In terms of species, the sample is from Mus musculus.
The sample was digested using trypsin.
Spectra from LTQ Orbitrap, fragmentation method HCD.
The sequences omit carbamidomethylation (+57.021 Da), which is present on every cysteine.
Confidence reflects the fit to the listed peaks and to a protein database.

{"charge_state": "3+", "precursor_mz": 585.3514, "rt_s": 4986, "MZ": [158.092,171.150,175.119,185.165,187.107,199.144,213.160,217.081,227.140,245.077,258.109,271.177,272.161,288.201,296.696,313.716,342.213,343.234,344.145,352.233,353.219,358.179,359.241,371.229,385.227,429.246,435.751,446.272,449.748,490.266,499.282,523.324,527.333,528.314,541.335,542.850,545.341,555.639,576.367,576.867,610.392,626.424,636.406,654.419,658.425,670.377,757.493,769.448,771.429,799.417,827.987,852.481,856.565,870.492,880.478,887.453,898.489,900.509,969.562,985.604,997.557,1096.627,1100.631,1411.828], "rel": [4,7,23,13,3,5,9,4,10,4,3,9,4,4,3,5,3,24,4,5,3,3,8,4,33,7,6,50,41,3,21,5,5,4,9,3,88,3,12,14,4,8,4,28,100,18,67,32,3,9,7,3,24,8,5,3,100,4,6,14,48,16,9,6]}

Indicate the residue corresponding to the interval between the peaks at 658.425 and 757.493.
With a residue mass of 99.068, valine (V) matches the gap of 99.068.

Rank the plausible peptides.
VYQEKIHVVLEKLR
Estimated probability: 0.99

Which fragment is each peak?
175.119 [y1], 288.201 [y2], 545.341 [y4], 658.425 [y5], 757.493 [y6], 856.565 [y7], 827.987 [y13²⁺], 898.489 [b7], 449.748 [b7²⁺], 997.557 [b8], 499.282 [b8²⁺], 1096.627 [b9], 158.092 [y1-NH3], 271.177 [y2-NH3], 527.333 [y4-H2O], 528.314 [y4-NH3], 880.478 [b7-H2O], 490.266 [b8-H2O²⁺], 171.150 [VV-CO internal], 185.165 [VL-CO internal], 199.144 [VV internal], 213.160 [VL internal], 258.109 [QE internal], 353.219 [EKI-H2O internal], 371.229 [EKI internal]

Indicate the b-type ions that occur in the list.
b7, b8 and b9.

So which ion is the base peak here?
m/z 658.425, ion y5, the last 5 residues (LEKLR), charge 1+.